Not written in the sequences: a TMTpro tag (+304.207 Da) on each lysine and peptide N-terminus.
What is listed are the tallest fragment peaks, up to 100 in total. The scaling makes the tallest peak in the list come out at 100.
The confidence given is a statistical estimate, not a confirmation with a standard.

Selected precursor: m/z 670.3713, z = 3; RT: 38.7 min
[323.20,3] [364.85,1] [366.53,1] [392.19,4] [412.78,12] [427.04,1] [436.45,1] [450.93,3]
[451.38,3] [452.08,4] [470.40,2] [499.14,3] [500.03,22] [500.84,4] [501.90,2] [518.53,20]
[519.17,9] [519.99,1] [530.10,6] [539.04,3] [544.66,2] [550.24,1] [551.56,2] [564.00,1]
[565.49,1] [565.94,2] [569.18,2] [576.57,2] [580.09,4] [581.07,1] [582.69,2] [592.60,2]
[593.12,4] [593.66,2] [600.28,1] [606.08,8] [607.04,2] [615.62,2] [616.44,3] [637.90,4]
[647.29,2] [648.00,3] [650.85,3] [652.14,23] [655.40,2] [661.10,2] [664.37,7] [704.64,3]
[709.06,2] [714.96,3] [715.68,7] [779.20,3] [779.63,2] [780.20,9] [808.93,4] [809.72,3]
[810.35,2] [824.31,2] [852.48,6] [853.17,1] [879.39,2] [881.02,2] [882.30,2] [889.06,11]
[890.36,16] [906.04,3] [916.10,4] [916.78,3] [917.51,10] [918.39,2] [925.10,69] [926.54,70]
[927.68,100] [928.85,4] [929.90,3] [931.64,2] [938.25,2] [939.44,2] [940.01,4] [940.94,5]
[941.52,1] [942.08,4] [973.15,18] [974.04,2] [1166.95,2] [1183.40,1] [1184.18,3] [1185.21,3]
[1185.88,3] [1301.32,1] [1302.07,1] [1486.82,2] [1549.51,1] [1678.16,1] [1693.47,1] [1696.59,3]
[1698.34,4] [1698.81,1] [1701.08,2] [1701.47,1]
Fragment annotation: 392.19 is b1 | 412.78 is b2^2+ | 451.38 is y1 | 518.53 is b4^2+ | 650.85 is b6^2+ | 715.68 is b7^2+ | 780.20 is b8^2+
Best hit: SKPDM[Dioxidation]TEEK [possible]
Measured neutral mass: 2008.092 Da

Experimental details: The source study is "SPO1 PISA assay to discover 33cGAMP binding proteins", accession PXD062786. Sampled organism(s): Bacillus phage SPO1. Sample conditions: material: phage-infected cell lysate; extract: soluble protein after heat treatment (PISA); multiplexed conditions: buffer control, 3′3′-cGAMP 200 µM, 3′3′-cGG 200 µM; heat gradient 48–58 °C. The peptides result from digestion with trypsin. Instrument used: Orbitrap Eclipse. Fragmentation used: CID. Expect fragment mass errors of up to 0.5 m/z.